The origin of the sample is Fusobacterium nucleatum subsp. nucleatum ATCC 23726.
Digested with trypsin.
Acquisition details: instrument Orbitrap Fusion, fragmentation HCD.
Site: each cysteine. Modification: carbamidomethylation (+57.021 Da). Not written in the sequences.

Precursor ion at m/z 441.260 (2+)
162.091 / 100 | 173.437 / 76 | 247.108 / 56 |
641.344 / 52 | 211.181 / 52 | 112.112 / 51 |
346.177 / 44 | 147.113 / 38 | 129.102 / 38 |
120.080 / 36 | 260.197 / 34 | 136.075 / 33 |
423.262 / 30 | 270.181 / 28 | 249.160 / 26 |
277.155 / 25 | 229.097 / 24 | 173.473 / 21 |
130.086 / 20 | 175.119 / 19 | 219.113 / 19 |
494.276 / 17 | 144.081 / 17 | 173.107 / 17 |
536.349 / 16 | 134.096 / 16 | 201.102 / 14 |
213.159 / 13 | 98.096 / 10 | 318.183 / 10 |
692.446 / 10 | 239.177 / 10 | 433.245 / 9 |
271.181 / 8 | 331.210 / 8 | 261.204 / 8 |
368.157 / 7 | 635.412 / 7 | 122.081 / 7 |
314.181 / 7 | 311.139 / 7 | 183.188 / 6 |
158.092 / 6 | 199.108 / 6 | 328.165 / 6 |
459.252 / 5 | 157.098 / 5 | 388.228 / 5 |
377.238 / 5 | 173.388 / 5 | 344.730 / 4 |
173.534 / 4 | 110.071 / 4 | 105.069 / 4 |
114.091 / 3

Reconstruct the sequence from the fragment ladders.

The precursor at m/z 441.260 with charge 2+ has a neutral mass of 880.505 Da.

In the y series, reading runs from the C-terminus and begins at water plus a proton (19.018):
y1 147.113: +128.095 = K
y2 260.197: +113.084 = L/I
y3 423.262: +163.065 = Y
y4 536.349: +113.087 = L/I
y5 635.412: +99.063 = V
y6 692.446: +57.034 = G
Spacing between the final y ion and MH+: 189.07 = F with the terminal +42.01

b ladder as read from the N-terminus, with a proton (1.007) as the base:
b2 247.108: +246.101 = a gap, perhaps M(+15.99) + V
b3 346.177: +99.069 = V
b4 459.252: +113.075 = L/I
Whole peptide (MH+, less water) minus the last b ion: 404.25 = residues not identified by this step

The spectrum is assigned to (ac)-FGVIYLK, calculated mass 880.506 Da. The ladders do not distinguish L from I.

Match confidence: 90%
Assignments: a1 = 162.091; b2 = 247.108; b3 = 346.177; y1 = 147.113; y1-18 = 129.102; imm(F) = 120.080; y2 = 260.197; imm(Y) = 136.075; y3 = 423.262; int GVI = 270.181; int IY-28 = 249.160; int IY = 277.155; b2-18 = 229.097; y1-17 = 130.086; a2 = 219.113; y4 = 536.349; int VI = 213.159; a3 = 318.183; y6 = 692.446; int GVIY = 433.245; y5 = 635.412; b3-18 = 328.165; b4 = 459.252; int GV = 157.098